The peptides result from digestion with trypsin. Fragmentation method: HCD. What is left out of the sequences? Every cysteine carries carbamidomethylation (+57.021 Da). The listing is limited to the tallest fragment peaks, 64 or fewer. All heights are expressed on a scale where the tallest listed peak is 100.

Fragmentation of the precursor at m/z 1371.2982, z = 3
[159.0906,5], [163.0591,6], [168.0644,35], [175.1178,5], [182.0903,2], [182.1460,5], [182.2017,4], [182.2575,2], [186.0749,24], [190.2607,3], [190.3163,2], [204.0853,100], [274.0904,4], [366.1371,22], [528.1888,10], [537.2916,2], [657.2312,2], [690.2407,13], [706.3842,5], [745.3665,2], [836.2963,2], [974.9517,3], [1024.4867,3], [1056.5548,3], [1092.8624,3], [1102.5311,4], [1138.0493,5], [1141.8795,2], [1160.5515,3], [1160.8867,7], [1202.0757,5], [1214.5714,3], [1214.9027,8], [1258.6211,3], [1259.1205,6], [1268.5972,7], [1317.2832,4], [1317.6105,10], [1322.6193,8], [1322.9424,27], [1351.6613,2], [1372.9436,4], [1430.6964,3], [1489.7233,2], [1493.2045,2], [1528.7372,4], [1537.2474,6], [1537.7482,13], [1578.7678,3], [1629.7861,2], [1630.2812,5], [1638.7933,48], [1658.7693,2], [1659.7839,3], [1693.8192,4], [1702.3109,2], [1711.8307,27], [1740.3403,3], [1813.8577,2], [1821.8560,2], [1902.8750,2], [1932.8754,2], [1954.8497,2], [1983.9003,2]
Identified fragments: 175.1178: y1, 706.3842: y6, 537.2916: y9 2+, 1489.7233: y13, 745.3665: y13 2+, 974.9517: y17 2+, 1024.4867: y18 2+, 1102.5311: y20 2+, 1138.0493: y21 2+, 1202.0757: y22 2+, 1258.6211: y23 2+, 1351.6613: y24 2+, 1430.6964: y26 2+, 1056.5548: y9-NH3, 1658.7693: y15-NH3, 1983.9003: b19-NH3, 168.0644: oxonium HexNAc-2H2O, 186.0749: oxonium HexNAc-H2O, 204.0853: oxonium HexNAc, 366.1371: oxonium HexHexNAc, 528.1888: oxonium Hex2HexNAc, 1092.8624: Y1 3+, 1160.5515: Y2 3+, 1214.5714: Y3 3+, 1268.5972: Y4 3+, 1537.2474: Y0 2+, 1638.7933: Y1 2+, 1711.8307: Y1+Fuc 2+, 1740.3403: Y2 2+, 159.0906: Imm-W, 1160.8867: Y2 3+ iso1, 1214.9027: Y3 3+ iso1, 1259.1205: y23 2+ iso1, 1537.7482: Y0 2+ iso1, 1659.7839: y15-NH3 iso1
Possible identities:
- VNGTWLQAGVVSWGEGCAQPNRPGIYTR carrying about 1038 Da of N-glycan of unsettled composition [strong]
Measured neutral mass: 4110.873 Da